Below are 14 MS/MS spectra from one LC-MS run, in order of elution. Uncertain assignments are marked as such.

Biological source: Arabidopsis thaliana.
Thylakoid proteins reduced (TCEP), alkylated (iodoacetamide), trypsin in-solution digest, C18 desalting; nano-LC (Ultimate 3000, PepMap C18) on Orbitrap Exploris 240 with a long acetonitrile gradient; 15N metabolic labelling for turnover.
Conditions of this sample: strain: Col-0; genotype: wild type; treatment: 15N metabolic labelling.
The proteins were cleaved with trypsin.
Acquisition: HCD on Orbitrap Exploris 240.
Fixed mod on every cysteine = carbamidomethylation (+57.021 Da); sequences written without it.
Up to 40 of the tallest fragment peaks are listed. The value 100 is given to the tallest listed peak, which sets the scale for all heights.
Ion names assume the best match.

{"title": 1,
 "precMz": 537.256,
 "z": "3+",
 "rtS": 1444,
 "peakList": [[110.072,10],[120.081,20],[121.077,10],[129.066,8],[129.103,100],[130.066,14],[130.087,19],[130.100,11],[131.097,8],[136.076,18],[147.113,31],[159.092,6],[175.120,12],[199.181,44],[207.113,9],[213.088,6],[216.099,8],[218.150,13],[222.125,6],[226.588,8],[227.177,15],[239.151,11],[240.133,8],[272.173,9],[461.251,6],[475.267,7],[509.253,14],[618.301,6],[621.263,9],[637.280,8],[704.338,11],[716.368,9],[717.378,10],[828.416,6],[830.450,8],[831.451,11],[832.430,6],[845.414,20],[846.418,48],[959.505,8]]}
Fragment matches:
| m/z | ion |
|---|---|
| 147.113 | y1+ +K |
| 218.150 | y2+ +A |
| 461.251 | y4+ +GW |
| 621.263 | b5+ |
| 129.103 | y1-H2O+ |
| 130.087 | y1-NH3+ |
| 239.151 | b2-H2O+ |
| 240.133 | b2-NH3+ |
| 120.081 | b2-H2O++ |
| 159.092 | W immonium |
Top candidate: KQPDQLQTADGWAK + an aluminium ion in place of three protons (+23.958 Da) (site open) (0.40)

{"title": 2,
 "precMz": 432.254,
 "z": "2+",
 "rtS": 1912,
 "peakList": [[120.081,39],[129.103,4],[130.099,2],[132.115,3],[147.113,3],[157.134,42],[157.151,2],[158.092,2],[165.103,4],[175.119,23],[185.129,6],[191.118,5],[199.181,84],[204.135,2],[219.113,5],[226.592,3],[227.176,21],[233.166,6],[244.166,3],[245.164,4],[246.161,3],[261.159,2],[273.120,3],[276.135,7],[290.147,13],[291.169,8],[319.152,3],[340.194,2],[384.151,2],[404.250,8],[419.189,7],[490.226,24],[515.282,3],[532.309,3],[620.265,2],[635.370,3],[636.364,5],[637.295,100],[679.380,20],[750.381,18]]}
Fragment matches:
| m/z | ion |
|---|---|
| 147.113 | y1+ +K |
| 204.135 | y2+ +G |
| 291.169 | y3+ +S |
| 404.250 | y4+ +L |
| 532.309 | y5+ +Q |
| 679.380 | y6+ +F |
| 340.194 | y6++ |
| 185.129 | b2+ +AI |
| 129.103 | y1-H2O+ |
| 515.282 | y5-NH3+ |
| 157.134 | a2+ |
| 120.081 | F immonium |
Top candidate: AIFQLSGK (0.95)
Elemental formula: C40H66N10O11 | Bonds covered: 6 of 7 | Residues whose order the peaks leave open: A1-I2

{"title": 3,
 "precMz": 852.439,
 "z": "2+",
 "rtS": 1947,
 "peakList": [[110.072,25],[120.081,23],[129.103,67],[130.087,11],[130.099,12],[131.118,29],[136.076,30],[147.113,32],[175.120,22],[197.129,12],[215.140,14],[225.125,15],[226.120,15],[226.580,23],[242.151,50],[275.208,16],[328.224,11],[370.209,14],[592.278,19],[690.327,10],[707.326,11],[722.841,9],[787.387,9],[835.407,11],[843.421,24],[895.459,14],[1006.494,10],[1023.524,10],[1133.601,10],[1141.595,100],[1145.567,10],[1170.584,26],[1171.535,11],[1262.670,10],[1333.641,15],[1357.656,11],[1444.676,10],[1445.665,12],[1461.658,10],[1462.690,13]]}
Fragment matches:
| m/z | ion |
|---|---|
| 147.113 | y1+ +K |
| 275.208 | y2+ +K |
| 895.459 | y7+ |
| 1023.524 | y8+ +Q |
| 1170.584 | y9+ +F |
| 1333.641 | y10+ +Y |
| 242.151 | b2+ +LQ |
| 370.209 | b3+ +Q |
| 129.103 | y1-H2O+ |
| 130.087 | y1-NH3+ |
| 1006.494 | y8-NH3+ |
| 1444.676 | y11-NH3+ |
| 722.841 | y11-NH3++ |
| 225.125 | b2-NH3+ |
| 843.421 | p-NH3++ |
| 120.081 | F immonium |
| 136.076 | Y immonium |
Top candidate: LQQYFQNLDYDKK with an M+1 precursor (0.95)
Elemental formula: C78H115N19O24 | Bonds covered: 7 of 12 | Residues whose order the peaks leave open: L1-Q2, N7-D11

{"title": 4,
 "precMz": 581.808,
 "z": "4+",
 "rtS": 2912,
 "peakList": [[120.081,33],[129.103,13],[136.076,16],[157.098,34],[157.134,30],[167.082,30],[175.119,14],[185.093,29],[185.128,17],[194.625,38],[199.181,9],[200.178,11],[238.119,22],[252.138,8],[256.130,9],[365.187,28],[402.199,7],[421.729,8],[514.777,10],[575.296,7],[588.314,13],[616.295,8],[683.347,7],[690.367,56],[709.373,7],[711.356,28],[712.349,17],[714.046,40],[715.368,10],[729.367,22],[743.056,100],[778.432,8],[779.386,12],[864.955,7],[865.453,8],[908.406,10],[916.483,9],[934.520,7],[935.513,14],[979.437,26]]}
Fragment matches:
| m/z | ion |
|---|---|
| 175.119 | y1+ +R |
| 194.625 | y3++ +GR |
| 252.138 | y4++ +D |
| 729.367 | y6+ +PE |
| 365.187 | y6++ |
| 421.729 | y7++ +I |
| 514.777 | y9++ +SV |
| 588.314 | y10++ +F |
| 709.373 | y12++ +EL |
| 864.955 | y15++ +PVD |
| 690.367 | y18+++ +PSR |
| 714.046 | y19+++ +A |
| 743.056 | y20+++ +S |
| 185.093 | b2+ +PS |
| 256.130 | b3+ +A |
| 575.296 | b11++ |
| 711.356 | y6-H2O+ |
| 167.082 | b2-H2O+ |
| 238.119 | b3-H2O+ |
| 683.347 | b13-H2O++ |
| 157.098 | a2+ |
| 120.081 | F immonium |
| 865.453 | y15++ iso1 |
Top candidate: PSAPSRPVDELFSVIPEDGRR (0.99)
Elemental formula: C101H162N30O33 | Bonds covered: 12 of 20 | Residues whose order the peaks leave open: P4-R6, P7-D9, E10-L11, S13-V14, P16-E17, G19-R20

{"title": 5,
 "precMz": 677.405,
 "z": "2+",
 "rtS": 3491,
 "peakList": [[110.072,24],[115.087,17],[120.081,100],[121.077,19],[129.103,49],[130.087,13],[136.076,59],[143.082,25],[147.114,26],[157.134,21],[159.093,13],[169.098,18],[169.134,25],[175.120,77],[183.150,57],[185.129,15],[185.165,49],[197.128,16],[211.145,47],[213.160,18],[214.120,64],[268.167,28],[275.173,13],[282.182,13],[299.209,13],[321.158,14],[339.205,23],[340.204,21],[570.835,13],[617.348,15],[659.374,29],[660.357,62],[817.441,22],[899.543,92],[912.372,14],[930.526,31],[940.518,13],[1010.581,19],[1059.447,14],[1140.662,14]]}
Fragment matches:
| m/z | ion |
|---|---|
| 147.114 | y1+ +K |
| 899.543 | y8+ |
| 143.082 | b2+ +AA |
| 214.120 | b3+ +A |
| 129.103 | y1-H2O+ |
| 130.087 | y1-NH3+ |
| 1010.581 | y9-NH3+ |
| 115.087 | a2+ |
| 339.205 | internal LQP |
Top candidate: AAALQPLMQGLIK (0.75)

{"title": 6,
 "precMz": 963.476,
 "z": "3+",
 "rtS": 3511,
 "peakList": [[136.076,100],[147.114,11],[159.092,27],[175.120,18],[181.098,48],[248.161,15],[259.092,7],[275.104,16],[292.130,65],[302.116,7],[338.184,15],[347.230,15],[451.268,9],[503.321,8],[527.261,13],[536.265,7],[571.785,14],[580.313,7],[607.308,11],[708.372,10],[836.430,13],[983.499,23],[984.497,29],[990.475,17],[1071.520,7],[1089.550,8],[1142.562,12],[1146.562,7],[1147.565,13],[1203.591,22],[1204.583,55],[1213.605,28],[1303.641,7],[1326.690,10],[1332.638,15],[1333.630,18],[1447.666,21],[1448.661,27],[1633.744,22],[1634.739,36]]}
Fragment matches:
| m/z | ion |
|---|---|
| 147.114 | y1+ +K |
| 248.161 | y2+ +T |
| 347.230 | y3+ +V |
| 503.321 | y5+ +GV |
| 990.475 | y9+ |
| 1089.550 | y10+ +V |
| 1204.583 | y11+ +D |
| 1303.641 | y12+ +V |
| 1071.520 | b9+ |
| 536.265 | b9++ |
| 1142.562 | b10+ +A |
| 571.785 | b10++ |
| 1213.605 | b11+ +A |
| 607.308 | b11++ |
| 1326.690 | b12+ +I |
| 527.261 | b9-H2O++ |
| 159.092 | W immonium |
Top candidate: RLNVEWDSAAAIEEVDVDDEQGVVTK with an M+1 precursor (0.90)
Elemental formula: C123H195N33O47 | Bonds covered: 12 of 25 | Residues whose order the peaks leave open: R1-A9, D18-Q21, G22-V23

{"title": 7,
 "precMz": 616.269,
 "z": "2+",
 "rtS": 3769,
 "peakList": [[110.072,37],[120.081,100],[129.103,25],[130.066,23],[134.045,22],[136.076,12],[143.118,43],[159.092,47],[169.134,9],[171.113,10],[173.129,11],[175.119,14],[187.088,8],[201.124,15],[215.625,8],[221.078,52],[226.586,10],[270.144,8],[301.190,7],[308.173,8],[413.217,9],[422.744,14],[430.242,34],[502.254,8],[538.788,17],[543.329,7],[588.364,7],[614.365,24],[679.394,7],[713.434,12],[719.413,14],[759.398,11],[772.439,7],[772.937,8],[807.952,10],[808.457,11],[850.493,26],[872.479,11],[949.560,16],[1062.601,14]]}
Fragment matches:
| m/z | ion |
|---|---|
| 134.045 | y1+ +D |
| 221.078 | y2+ +S |
| 120.081 | F immonium |
| 136.076 | Y immonium |
| 159.092 | W immonium |
Top candidate: FSNYEAWLSD (0.35)

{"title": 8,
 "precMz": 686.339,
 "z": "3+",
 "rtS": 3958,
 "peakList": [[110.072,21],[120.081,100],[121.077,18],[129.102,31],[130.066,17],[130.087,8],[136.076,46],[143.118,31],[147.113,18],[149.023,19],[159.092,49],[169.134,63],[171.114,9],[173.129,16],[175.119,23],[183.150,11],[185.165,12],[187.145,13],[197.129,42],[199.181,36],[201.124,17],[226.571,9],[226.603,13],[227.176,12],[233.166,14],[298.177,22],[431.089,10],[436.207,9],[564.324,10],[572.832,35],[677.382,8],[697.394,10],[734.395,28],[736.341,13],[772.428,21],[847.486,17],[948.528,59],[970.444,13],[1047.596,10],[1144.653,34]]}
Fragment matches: no ion series assigned
Top candidate: none found

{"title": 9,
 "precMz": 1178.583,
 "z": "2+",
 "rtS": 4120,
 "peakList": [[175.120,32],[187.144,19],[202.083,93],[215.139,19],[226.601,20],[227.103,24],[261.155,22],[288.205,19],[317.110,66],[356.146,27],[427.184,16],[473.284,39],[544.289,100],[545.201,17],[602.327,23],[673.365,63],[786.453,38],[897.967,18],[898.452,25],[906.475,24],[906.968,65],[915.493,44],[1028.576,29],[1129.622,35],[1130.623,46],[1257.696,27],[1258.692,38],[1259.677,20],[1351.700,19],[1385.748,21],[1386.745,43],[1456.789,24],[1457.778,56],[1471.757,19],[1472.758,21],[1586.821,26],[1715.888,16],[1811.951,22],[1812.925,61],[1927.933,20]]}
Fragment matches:
| m/z | ion |
|---|---|
| 175.120 | y1+ +R |
| 288.205 | y2+ +L |
| 473.284 | y4+ +AN |
| 602.327 | y5+ +E |
| 673.365 | y6+ +A |
| 786.453 | y7+ +I |
| 915.493 | y8+ +E |
| 1028.576 | y9+ +L |
| 1129.622 | y10+ +T |
| 1257.696 | y11+ +Q |
| 1385.748 | y12+ +Q |
| 1456.789 | y13+ +A |
| 202.083 | b2+ +NS |
| 317.110 | b3+ +D |
| 187.144 | internal TL-CO |
| 215.139 | internal TL |
| 1130.623 | y10+ iso1 |
| 1258.692 | y11+ iso1 |
| 1386.745 | y12+ iso1 |
Top candidate: NSDIDPQEAQQTLEIAEANLR with an M+1 precursor (0.70); alternatively NSDIDPQEAQ(+0.98)QTLEIAEANLR (0.15)

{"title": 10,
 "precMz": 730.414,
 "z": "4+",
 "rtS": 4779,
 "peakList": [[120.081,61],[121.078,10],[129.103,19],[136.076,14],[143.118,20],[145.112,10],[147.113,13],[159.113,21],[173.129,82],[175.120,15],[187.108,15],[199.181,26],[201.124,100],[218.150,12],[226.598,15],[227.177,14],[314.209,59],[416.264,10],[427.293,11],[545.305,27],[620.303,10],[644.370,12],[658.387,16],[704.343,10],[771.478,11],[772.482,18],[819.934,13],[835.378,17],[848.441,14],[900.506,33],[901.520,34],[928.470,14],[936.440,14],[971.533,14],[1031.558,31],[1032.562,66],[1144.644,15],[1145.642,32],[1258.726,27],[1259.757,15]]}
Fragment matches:
| m/z | ion |
|---|---|
| 175.120 | y1+ +R |
| 416.264 | y4+ +GIA |
| 545.305 | y5+ +E |
| 644.370 | y6+ +V |
| 971.533 | y10+ |
| 819.934 | y18++ |
| 848.441 | y19++ +G |
| 187.108 | b2+ +SV |
| 1031.558 | y23-H2O++ |
| 159.113 | a2+ |
Top candidate: SVIAAGLAVGLASIGPGVGQGTAAGQAVEGIAR (0.90)
Elemental formula: C126H216N38O41 | Bonds covered: 8 of 32 | Residues whose order the peaks leave open: S1-V2, I3-I14, P16-A23, A24-A27, G30-A32

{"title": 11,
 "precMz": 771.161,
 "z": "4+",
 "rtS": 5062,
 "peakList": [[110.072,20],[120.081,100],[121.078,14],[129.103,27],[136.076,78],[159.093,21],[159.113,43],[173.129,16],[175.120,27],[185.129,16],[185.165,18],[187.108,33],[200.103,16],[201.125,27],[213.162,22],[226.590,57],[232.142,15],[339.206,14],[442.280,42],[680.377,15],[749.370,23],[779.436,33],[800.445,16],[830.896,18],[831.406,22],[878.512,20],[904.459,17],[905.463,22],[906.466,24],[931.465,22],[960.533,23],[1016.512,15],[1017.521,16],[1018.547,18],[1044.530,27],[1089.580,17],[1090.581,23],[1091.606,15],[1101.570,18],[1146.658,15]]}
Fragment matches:
| m/z | ion |
|---|---|
| 175.120 | y1+ +R |
| 749.370 | y14++ |
| 830.896 | y15++ +Y |
| 1044.530 | y20++ |
| 680.377 | b9+ |
| 779.436 | b10+ +V |
| 878.512 | b11+ +V |
| 110.072 | H immonium |
| 136.076 | Y immonium |
Top candidate: GPGGGVIAAVVIGGLSLYGATHTLYNVDGGHR with an M+3 precursor (0.55)

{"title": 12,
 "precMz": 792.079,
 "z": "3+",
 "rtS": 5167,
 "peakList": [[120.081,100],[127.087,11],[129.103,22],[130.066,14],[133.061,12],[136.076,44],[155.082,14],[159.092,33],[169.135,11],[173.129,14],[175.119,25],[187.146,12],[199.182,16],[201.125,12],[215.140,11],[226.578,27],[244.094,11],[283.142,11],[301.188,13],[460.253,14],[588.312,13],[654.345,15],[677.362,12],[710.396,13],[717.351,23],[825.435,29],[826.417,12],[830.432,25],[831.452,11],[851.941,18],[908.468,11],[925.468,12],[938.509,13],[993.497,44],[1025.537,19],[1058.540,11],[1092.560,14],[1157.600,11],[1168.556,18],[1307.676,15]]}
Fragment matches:
| m/z | ion |
|---|---|
| 175.119 | y1+ +R |
| 460.253 | y4+ +GEV |
| 588.312 | y5+ +Q |
| 717.351 | y6+ +E |
| 830.432 | y7+ +I |
| 993.497 | y8+ +Y |
| 1092.560 | y9+ +V |
| 925.468 | b7+ |
| 1168.556 | b9+ +DQ |
| 136.076 | Y immonium |
| 159.092 | W immonium |
Top candidate: LPWDWQVDQLVYIEQGEVR with an M+1 precursor (0.98)
Elemental formula: C110H161N27O32 | Bonds covered: 9 of 18 | Residues whose order the peaks leave open: L1-V7, D8-Q9, G16-V18

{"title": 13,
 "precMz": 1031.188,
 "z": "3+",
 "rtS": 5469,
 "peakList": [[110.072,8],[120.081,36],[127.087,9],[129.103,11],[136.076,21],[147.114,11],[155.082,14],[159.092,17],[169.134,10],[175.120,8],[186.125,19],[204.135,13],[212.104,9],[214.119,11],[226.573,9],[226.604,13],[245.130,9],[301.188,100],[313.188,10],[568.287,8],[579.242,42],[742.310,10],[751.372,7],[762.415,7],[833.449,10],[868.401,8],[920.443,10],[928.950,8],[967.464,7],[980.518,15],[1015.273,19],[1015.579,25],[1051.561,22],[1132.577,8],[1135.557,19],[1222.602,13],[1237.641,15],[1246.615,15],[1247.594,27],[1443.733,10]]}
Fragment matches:
| m/z | ion |
|---|---|
| 175.120 | y1+ +R |
| 868.401 | y7+ |
| 967.464 | y8+ +V |
| 1135.557 | y10+ +PA |
| 568.287 | y10++ |
| 1222.602 | y11+ +S |
| 214.119 | b2+ +NV |
| 313.188 | b3+ +V |
| 920.443 | y16-H2O++ |
| 186.125 | a2+ |
| 110.072 | H immonium |
| 120.081 | F immonium |
| 136.076 | Y immonium |
Top candidate: NVVVLNDIHIDIMDYISPAVCSEVAFR with an M+2 precursor (0.50); alternatively NVVVLN(+0.98)DIHIDIMDYISPAVCSEVAFR with an M+1 precursor (0.40)

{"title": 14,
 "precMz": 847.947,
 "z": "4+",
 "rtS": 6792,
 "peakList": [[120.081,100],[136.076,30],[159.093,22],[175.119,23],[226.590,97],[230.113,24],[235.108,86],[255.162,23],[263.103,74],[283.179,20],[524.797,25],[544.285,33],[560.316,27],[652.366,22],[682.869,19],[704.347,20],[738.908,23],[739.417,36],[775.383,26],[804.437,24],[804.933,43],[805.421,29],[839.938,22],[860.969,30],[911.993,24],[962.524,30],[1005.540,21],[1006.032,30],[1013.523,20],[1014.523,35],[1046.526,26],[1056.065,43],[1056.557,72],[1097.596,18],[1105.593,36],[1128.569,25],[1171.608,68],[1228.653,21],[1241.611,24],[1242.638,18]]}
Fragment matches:
| m/z | ion |
|---|---|
| 175.119 | y1+ +R |
| 544.285 | y5+ |
| 738.908 | y14++ |
| 804.437 | y15++ +M |
| 860.969 | y16++ +L |
| 1005.540 | y19++ +STT |
| 1056.065 | y20++ +T |
| 1105.593 | y21++ +V |
| 263.103 | b2+ +DF |
| 235.108 | a2+ |
| 120.081 | F immonium |
| 804.933 | y15++ iso1 |
Top candidate: DFIGSSTNLIMVTSTTLMLFAGRFGLAPSANR (0.90)
Elemental formula: C150H242N40O45S2 | Bonds covered: 9 of 31 | Residues whose order the peaks leave open: D1-F2, I3-M11, S14-T16, L19-A27, P28-N31